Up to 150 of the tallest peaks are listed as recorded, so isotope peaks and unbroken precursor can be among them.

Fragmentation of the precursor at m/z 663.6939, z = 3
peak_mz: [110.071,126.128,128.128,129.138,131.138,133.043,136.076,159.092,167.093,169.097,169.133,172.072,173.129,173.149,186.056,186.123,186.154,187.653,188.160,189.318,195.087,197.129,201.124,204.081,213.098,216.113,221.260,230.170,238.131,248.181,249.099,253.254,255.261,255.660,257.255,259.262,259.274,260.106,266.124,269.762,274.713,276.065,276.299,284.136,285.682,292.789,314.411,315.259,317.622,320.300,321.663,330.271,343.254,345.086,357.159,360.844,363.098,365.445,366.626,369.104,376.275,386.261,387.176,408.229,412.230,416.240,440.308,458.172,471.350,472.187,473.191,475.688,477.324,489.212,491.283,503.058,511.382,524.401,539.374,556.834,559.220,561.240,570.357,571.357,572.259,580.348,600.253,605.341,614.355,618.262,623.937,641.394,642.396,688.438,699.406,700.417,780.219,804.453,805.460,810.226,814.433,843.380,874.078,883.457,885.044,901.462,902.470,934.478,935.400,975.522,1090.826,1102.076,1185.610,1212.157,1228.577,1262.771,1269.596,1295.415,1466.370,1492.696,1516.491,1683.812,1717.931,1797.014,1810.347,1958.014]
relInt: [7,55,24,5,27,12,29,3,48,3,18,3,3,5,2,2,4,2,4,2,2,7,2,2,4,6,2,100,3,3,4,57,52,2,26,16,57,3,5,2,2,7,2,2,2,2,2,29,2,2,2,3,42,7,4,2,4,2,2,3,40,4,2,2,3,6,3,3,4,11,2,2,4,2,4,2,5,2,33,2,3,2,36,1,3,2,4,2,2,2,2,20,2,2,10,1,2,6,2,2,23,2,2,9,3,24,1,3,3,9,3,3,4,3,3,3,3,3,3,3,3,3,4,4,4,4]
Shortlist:
* (+229.16)-IPVC(+57.02)DSIGNYAH(+57.02)K(+229.16), probability 90%
Modifications: a TMT 6/10/11-plex tag on the N-terminus, carbamidomethylation on C4, carbamidomethylation on H12 and a TMT 6/10/11-plex tag on K13; Share of listed intensity explained: 53%; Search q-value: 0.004; From protein: Thyroglobulin type-1 domain-containing protein (MGAL_10B089008, A0A8B6C4T2); Position in protein: 182-194; Protein's organism: Mytilus galloprovincialis; Measured neutral mass: 1988.060 Da
Ions assigned:
| m/z | ion |
|---|---|
| 110.071 | imm(H) |
| 126.128 | reporter |
| 128.128 | reporter |
| 129.138 | reporter |
| 131.138 | reporter |
| 133.043 | imm(C(cam)) |
| 136.076 | imm(Y) |
| 230.170 | whole tag |
| 285.682 | y2++ |
| 315.259 | a1 |
| 343.254 | b1 |
| 345.086 | internal-C(+57.02)DS-H2O |
| 357.159 | internal-PVC(+57.02) |
| 363.098 | internal-C(+57.02)DS |
| 376.275 | y1 |
| 440.308 | b2 |
| 472.187 | internal-PVC(+57.02)D |
| 473.191 | internal-PVC(+57.02)D isotope |
| 511.382 | a3 |
| 539.374 | b3 |
| 559.220 | internal-PVC(+57.02)DS |
| 570.357 | y2 |
| 571.357 | y2 isotope |
| 641.394 | y3 |
| 642.396 | y3 isotope |
| 699.406 | b4 |
| 804.453 | y4 |
| 805.460 | y4 isotope |
| 814.433 | b5 |
| 883.457 | b6-H2O |
| 901.462 | b6 |
| 902.470 | b6 isotope |
| 975.522 | y6 |
| 1185.610 | b9 |

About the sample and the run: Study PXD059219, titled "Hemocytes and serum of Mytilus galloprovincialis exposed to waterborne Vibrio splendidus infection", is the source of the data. The sample comes from Mytilus galloprovincialis. The sample: run type: fraction series; material: hemocytes; tmt mix: 5 control and 5 Vibrio splendidus infected pools; fraction: high pH fraction 6. Proteins were subjected to digestion with trypsin. The instrument used was LTQ Orbitrap Elite.